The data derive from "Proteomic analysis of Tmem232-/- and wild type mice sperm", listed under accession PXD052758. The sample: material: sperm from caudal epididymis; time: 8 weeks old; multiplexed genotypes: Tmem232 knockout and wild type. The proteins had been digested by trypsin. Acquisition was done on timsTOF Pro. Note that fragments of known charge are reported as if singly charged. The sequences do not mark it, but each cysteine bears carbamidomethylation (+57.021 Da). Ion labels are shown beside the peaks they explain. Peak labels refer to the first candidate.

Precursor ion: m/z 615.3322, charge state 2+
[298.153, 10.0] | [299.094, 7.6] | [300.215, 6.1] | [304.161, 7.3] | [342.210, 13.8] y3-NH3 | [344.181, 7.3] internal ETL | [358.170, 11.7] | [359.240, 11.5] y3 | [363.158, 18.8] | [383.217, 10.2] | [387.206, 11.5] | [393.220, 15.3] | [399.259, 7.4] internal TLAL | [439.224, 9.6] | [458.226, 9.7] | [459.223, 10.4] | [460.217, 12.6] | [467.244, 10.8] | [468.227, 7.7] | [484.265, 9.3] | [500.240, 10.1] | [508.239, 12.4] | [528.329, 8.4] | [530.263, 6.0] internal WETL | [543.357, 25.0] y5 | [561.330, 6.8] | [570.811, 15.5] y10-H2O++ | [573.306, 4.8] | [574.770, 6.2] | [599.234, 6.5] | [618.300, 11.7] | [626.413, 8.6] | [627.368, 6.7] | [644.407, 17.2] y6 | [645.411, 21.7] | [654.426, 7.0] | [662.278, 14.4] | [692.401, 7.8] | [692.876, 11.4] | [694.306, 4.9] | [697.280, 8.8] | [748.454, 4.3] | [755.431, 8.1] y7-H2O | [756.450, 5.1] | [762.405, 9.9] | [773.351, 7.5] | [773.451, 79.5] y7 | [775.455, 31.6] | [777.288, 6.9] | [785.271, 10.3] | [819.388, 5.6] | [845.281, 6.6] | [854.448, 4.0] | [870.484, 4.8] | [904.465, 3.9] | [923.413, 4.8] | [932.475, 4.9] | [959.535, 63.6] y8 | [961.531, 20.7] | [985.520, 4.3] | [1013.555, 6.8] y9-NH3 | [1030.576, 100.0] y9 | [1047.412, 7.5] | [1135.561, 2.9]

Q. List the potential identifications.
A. AQAWETLALAR [99%]

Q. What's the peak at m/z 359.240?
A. The ion y3 gives the peak at m/z 359.240; it corresponds to the last 3 residues (LAR), charge 1+.

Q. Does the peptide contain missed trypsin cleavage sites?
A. None.